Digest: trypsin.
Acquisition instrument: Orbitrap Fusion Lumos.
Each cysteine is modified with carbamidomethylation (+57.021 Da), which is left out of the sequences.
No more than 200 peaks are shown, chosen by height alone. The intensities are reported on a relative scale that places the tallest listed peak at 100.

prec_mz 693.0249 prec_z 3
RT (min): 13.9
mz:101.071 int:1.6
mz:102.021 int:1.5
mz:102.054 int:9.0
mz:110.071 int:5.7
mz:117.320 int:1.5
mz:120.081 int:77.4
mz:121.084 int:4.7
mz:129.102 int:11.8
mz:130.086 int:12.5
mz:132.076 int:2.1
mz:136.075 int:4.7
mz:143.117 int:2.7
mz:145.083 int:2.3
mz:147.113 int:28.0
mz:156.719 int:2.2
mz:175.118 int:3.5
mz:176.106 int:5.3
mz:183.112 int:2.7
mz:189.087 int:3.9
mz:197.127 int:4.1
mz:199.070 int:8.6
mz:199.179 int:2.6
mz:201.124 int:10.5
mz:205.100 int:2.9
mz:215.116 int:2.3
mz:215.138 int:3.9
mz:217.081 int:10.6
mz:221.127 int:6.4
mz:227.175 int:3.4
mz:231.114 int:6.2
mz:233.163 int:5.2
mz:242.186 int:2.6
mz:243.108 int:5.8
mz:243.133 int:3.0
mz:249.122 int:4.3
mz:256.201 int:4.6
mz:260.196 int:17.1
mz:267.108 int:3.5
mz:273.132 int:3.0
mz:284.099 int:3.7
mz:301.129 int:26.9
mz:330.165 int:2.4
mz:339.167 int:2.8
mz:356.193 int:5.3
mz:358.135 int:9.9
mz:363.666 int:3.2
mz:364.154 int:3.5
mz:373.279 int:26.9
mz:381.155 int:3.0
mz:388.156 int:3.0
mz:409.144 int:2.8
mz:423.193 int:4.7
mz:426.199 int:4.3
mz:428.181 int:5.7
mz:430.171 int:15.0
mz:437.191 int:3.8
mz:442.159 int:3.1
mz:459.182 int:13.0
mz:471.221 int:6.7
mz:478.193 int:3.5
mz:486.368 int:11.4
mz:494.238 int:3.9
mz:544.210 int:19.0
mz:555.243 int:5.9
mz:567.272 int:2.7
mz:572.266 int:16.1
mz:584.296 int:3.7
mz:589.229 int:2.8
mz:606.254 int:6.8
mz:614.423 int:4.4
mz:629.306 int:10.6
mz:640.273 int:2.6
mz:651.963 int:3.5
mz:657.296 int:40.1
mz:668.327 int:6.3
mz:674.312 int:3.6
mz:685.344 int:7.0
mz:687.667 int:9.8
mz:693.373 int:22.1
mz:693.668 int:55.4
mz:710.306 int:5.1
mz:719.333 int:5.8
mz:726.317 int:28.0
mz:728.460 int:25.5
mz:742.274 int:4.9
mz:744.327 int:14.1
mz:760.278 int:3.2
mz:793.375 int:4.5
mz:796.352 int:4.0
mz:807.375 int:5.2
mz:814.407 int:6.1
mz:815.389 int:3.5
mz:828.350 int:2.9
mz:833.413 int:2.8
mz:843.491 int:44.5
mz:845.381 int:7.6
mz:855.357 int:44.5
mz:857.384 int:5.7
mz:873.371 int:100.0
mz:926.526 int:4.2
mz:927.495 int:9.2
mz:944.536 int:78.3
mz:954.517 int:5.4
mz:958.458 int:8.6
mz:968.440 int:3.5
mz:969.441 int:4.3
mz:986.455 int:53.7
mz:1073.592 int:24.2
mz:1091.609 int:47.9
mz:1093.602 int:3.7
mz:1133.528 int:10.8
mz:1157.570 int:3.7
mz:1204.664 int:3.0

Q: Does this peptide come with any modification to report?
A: None to report.

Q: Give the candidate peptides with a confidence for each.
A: YHENLSEIFTDNQILLK (confidence 99%)

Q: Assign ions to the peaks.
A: y1 = 147.113 | y2 = 260.196 | y3 = 373.279 | y4 = 486.368 | y5 = 614.423 | y6 = 728.460 | y7 = 843.491 | y8 = 944.536 | y9 = 1091.609 | b2 = 301.129 | b3 = 430.171 | b4 = 544.210 | b5 = 657.296 | b6 = 744.327 | b7 = 873.371 | b7++ = 437.191 | b8 = 986.455 | b9 = 1133.528 | b9++ = 567.272 | b13++ = 796.352 | y1-H2O = 129.102 | y1-NH3 = 130.086 | y2-H2O = 242.186 | y8-H2O = 926.526 | y9-H2O = 1073.592 | b5-NH3 = 640.273 | b6-H2O = 726.317 | b6-H2O++ = 363.666 | b6-NH3++ = 364.154 | b7-H2O = 855.357 | b7-H2O++ = 428.181 | b8-H2O = 968.440 | b8-NH3 = 969.441 | a2 = 273.132 | a5 = 629.306 | a7 = 845.381 | a8 = 958.458 | int. LS-H2O = 183.112 | int. SE-CO = 189.087 | int. SE-H2O = 199.070 | int. IL-CO = 199.179 | int. LS = 201.124 | int. EI-CO = 215.138 | int. SE = 217.081 | int. FT-CO = 221.127 | int. IL = 227.175 | int. FT-H2O = 231.114 | int. NQ = 243.108 | int. EI = 243.133 | int. FT = 249.122 | int. HE = 267.108 | int. LSE = 330.165 | int. NQI = 356.193 | int. DNQ = 358.135 | int. TDNQ = 459.182 | int. DNQI = 471.221 | int. FTDN = 478.193 | int. HENL = 494.238 | Q immonium = 101.071 | E immonium = 102.054 | H immonium = 110.071 | F immonium = 120.081 | Y immonium = 136.075 | F immonium isotope = 121.084

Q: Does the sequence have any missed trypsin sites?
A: No missed sites.

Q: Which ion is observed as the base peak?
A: The peak at m/z 873.371 comes from b7, that is, the first 7 residues (YHENLSE), charge 1+.